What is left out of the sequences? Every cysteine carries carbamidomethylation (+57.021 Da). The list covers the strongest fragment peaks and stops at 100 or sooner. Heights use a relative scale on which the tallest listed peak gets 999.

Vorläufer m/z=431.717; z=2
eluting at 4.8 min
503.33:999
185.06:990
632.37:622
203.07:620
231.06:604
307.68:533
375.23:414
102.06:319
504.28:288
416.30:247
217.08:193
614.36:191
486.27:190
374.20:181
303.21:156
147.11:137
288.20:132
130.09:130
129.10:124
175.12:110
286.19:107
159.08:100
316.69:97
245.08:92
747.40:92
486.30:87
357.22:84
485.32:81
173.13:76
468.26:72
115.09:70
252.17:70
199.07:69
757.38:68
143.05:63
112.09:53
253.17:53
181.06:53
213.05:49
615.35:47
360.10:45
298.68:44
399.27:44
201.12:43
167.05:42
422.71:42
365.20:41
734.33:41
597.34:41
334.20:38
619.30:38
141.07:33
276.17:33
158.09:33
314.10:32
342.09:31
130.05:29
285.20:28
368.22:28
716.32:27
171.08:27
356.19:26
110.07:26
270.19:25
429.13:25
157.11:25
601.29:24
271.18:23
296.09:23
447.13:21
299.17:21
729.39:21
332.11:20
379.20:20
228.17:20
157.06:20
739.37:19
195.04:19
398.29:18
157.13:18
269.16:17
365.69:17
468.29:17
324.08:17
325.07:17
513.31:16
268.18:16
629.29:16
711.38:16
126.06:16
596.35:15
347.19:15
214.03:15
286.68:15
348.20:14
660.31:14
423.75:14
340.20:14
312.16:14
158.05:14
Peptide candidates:
* DDESLRK: 98%
Modifications: none | Molecular formula: C34H59N11O15 | Theoretical neutral mass: 861.4192 Da | Share of listed intensity explained: 66% | Backbone bonds with an ion: 6 of 6 | Protein match: Rho GDP-dissociation inhibitor 1 (Arhgdia, Q99PT1) | Taxon: Mus musculus | Measured neutral mass: 861.419 Da | Order taken from the database: none
Interpreted peaks: 102.06 (E immonium), 112.09 (R-NH3 immonium), 129.10 (y_1-H2O), 130.09 (y_1-NH3), 147.11 (y_1), 173.13 (int. SL-CO), 199.07 (int. ES-H2O), 201.12 (int. SL), 203.07 (a_2), 213.05 (b_2-H2O), 217.08 (int. ES), 231.06 (b_2), 245.08 (int. DE), 252.17 (y_4 2+), 270.19 (int. LR), 285.20 (y_2-H2O), 286.19 (y_2-NH3), 303.21 (y_2), 307.68 (y_5-H2O 2+), 316.69 (y_5 2+), 332.11 (a_3), 342.09 (b_3-H2O), 357.22 (int. SLR), 360.10 (b_3), 365.20 (y_6-H2O 2+), 365.69 (y_6-NH3 2+), 374.20 (y_6 2+), 398.29 (y_3-H2O), 399.27 (y_3-NH3), 416.30 (y_3), 422.71 (precursor-H2O 2+), 429.13 (b_4-H2O), 447.13 (b_4), 485.32 (y_4-H2O), 486.27 (int. ESLR), 486.30 (y_4-NH3), 503.33 (y_4), 614.36 (y_5-H2O), 615.35 (y_5-NH3), 632.37 (y_5), 716.32 (b_6), 729.39 (y_6-H2O), 747.40 (y_6)

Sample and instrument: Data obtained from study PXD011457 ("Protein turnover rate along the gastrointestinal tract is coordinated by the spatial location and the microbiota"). Species of origin: Mus musculus. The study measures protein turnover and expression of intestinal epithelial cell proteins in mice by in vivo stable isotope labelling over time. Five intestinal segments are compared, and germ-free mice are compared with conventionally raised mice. Conditions of this sample: treatment: germ-free. Proteins were digested with trypsin. Precursor fragmentation: HCD.